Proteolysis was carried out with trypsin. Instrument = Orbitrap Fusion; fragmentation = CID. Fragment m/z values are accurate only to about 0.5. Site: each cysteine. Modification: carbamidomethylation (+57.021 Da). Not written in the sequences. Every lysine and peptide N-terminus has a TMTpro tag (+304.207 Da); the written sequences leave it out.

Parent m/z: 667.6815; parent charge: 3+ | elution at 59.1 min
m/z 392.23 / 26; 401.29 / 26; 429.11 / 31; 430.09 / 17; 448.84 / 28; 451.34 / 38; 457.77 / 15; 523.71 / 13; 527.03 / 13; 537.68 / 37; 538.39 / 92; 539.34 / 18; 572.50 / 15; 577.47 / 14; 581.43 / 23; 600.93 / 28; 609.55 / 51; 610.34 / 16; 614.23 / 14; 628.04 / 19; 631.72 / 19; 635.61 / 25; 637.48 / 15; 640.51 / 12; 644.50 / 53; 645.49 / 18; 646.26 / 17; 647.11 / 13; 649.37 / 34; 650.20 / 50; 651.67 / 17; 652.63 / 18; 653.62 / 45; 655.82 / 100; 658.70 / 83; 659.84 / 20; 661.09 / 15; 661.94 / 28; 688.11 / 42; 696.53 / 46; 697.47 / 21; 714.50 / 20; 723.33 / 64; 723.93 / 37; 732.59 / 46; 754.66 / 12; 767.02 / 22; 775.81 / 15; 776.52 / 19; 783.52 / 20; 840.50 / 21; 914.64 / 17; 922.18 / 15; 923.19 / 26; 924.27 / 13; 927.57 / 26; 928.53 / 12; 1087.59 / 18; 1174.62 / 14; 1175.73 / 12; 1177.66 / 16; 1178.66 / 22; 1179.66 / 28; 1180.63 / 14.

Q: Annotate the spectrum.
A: 392.23 y5++ or b5-H2O++, 401.29 b5++, 451.34 y1+, 457.77 b6++, 537.68 b7++, 538.39 y2+, 539.34 y2+ M+1, 572.50 b8-H2O++, 577.47 b3+, 581.43 b8++, 600.93 y9++ or b9-H2O++, 609.55 y3+, 644.50 y10++, 653.62 b10++, 661.94 p-H2O+++, 688.11 b11-H2O++, 696.53 y4+, 697.47 y4+ M+1, 714.50 b4+, 732.59 b12++, 767.02 b13-H2O++, 783.52 y5+, 840.50 y6+, 914.64 b6+, 927.57 y7+, 928.53 y7+ M+1, 1087.59 y8+

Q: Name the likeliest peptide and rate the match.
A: {"ASNHSLCSGSSASK": "almost certain, 99%"}

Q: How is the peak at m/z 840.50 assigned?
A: m/z 840.50 = y6+; the last 6 residues (GSSASK), charge 1+.

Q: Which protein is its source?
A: Serine/threonine-protein kinase/endoribonuclease IRE1 (ERN1, O75460), residues 532 to 545.

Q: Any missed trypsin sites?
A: No missed cleavages.